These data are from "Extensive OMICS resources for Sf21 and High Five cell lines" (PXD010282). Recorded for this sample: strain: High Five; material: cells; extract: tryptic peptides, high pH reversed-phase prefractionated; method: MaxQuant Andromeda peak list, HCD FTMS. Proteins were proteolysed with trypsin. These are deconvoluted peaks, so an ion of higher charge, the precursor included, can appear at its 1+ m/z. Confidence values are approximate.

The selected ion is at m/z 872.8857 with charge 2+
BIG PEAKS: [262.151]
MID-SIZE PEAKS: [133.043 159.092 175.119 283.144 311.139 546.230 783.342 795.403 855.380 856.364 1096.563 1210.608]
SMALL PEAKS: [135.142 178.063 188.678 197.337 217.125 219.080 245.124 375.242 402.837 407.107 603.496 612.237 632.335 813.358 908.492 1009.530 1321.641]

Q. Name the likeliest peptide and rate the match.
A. {"DMC[Carbamidomethyl]QNSTLYQESLR": "secure"}

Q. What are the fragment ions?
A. y6 at 795.403; y1 at 175.119; y9 at 1096.563; y10 at 1210.608; C(cam) immonium at 133.043; y8 at 1009.530; y5 at 632.335; y7 at 908.492; y11-NH3 at 1321.641; b3 at 407.107; a2 at 219.080; y3 at 375.242

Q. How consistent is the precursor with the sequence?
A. Referenced to the computed m/z of 872.8851, the error is +0.7 ppm.

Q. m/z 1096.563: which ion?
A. The peak at m/z 1096.563 is y9: the last 9 residues (STLYQESLR), charge 1+.